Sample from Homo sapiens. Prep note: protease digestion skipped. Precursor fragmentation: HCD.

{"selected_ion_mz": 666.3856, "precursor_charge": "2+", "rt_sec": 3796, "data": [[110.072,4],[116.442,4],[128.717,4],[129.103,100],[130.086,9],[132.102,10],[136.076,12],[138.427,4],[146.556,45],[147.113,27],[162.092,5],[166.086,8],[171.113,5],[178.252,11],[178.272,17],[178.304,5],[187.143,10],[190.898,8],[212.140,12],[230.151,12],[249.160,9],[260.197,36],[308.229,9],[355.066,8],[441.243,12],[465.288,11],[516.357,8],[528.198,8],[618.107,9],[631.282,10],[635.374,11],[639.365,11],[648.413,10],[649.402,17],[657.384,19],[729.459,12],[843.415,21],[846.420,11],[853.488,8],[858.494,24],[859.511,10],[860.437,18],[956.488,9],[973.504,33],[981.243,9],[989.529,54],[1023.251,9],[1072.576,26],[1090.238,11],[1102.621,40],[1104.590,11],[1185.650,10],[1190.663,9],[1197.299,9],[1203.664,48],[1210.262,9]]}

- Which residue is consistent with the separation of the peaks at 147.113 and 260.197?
  The separation is 113.084, consistent with leucine or isoleucine (L/I) at residue mass 113.084.

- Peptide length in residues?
  It contains 11 residues.

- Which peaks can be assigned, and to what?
  147.113 = y1, 260.197 = y2, 729.459 = y6, 858.494 = y7, 989.529 = y8, 1102.621 = y9, 1203.664 = y10, 230.151 = b2, 973.504 = b8, 1072.576 = b9, 1185.650 = b10, 129.103 = y1-H2O, 130.086 = y1-NH3, 212.140 = b2-H2O, 956.488 = b8-NH3, 657.384 = precursor-H2O(2+)

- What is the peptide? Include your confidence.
  KTIMEEQLVLK
ID confidence: high